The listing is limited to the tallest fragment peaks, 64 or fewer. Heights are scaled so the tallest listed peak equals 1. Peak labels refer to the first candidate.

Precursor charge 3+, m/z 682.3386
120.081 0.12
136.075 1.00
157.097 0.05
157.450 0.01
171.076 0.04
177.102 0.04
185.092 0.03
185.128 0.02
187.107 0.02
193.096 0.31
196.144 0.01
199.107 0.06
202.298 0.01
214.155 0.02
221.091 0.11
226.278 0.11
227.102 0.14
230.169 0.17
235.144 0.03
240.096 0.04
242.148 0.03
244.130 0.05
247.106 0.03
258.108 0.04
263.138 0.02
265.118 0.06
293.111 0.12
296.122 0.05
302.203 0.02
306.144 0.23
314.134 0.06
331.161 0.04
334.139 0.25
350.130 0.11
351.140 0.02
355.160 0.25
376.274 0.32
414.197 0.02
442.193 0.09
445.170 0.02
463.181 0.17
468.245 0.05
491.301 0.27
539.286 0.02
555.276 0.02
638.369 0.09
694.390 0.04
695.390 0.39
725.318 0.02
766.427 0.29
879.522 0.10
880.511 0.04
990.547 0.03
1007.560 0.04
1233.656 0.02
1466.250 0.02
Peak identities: 376.274 [y1 +K(+229.16)] | 491.301 [y2 +D] | 638.369 [y3 +F] | 695.390 [y4 +G] | 766.427 [y5 +A] | 1007.560 [y7 +QL] | 1233.656 [y9 +PE] | 171.076 [b2 +(+42.01)-AG] | 334.139 [b3 +Y] | 463.181 [b4 +E] | 725.318 [b6 +YV] | 990.547 [y7-NH3] | 445.170 [b4-H2O] | 306.144 [a3] | 157.097 [int SP-CO] | 185.092 [int SP] | 185.128 [int LA] | 187.107 [int VS] | 193.096 [int GY-CO] | 199.107 [int PE-CO] | 214.155 [int QL-CO] | 221.091 [int GY] | 227.102 [int PE] | 235.144 [int YV-CO] | 240.096 [int EQ-H2O] | 242.148 [int QL] | 258.108 [int EQ] | 263.138 [int YV] | 265.118 [int YE-CO] | 293.111 [int YE] | 296.122 [int SPE-H2O] | 314.134 [int SPE] | 350.130 [int GYE] | 355.160 [int PEQ] | 442.193 [int SPEQ] | 468.245 [int PEQL] | 120.081 [immonium F] | 136.075 [immonium Y] | 230.169 [tag ion]
First choice: (+42.01)-AGYEYVSPEQLAGFDK(+229.16)
Posterior probability: 99%
PTMs: acetylation on the N-terminus and a TMT 6/10/11-plex tag on K16
Theoretical neutral mass: 2043.9992 Da
Backbone bonds with an ion: 11 of 15
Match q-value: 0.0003
Protein match: Ethanolaminephosphotransferase 1 (SELENOI, Q9C0D9)
Location: 2-17
Taxon: Homo sapiens
Neutral mass: 2043.994 Da
Order taken from the database: A1-G2, Y5-V6, P8-E9, Q10-L11

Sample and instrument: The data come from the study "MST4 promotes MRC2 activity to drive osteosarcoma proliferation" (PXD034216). The origin of the sample is Homo sapiens. Sample details: strain: SaOS-2; material: osteosarcoma cells; tmt mix: MST4 overexpression and empty vector control, three replicates each. The proteins had been digested by trypsin. Mass spectrometer: Orbitrap Fusion. Fragmentation method: HCD.